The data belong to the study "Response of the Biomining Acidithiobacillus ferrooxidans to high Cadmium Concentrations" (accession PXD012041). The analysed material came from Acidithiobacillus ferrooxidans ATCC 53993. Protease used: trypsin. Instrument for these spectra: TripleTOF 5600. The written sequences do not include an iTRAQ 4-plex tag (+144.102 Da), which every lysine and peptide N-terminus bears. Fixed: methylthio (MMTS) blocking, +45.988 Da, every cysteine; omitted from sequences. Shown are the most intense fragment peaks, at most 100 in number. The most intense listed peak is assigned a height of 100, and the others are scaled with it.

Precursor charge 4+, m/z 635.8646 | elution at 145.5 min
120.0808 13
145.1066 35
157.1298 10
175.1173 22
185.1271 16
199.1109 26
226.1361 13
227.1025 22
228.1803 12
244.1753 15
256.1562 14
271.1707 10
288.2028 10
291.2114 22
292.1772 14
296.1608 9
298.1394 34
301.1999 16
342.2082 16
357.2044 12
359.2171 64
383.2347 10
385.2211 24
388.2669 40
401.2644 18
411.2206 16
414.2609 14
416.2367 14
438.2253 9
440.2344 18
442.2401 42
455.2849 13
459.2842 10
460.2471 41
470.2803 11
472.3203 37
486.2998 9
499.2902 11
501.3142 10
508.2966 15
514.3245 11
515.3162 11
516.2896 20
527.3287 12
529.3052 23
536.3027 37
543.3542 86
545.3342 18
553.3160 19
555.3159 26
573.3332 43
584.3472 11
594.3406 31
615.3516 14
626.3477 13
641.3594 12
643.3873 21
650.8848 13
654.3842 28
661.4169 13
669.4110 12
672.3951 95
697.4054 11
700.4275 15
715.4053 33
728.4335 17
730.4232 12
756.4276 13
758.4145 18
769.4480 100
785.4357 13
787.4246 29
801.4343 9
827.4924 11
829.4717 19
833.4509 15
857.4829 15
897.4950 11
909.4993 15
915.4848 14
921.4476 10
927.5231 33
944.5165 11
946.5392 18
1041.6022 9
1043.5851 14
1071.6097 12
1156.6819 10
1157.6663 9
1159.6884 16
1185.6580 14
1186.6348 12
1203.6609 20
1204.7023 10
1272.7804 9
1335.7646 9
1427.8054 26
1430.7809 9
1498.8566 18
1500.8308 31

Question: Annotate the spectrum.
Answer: y1 = 175.12, y2 = 288.20, y4 = 472.32, y5 = 543.35, y7 = 769.45, y9 = 927.52, b1 = 244.18, b3 = 460.25, b4 = 573.33, b5 = 672.40, b6 = 787.42, b7 = 915.48, b8^2 = 594.34, b9^2 = 650.88, b10^2 = 715.41, b11 = 1500.83, y2-NH3 = 271.17, y3-NH3 = 342.21, y9-H2O = 909.50, y13-H2O = 1335.76, b3-H2O = 442.24, b4-H2O = 555.32, b5-H2O = 654.38, a4 = 545.33, internal PEA = 298.14, internal PEAL = 411.22, internal VDQK = 615.35, internal QKLE = 643.39, tag ion = 145.11

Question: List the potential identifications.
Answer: {"VDTLVDQKLEAIGTPEALALR": "99%"}

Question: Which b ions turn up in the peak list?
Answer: b1, b3, b4, b5, b6, b7, b8, b9, b10 and b11.

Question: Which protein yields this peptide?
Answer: Transaldolase (tal, A0A2W1K779), residues 205 to 225.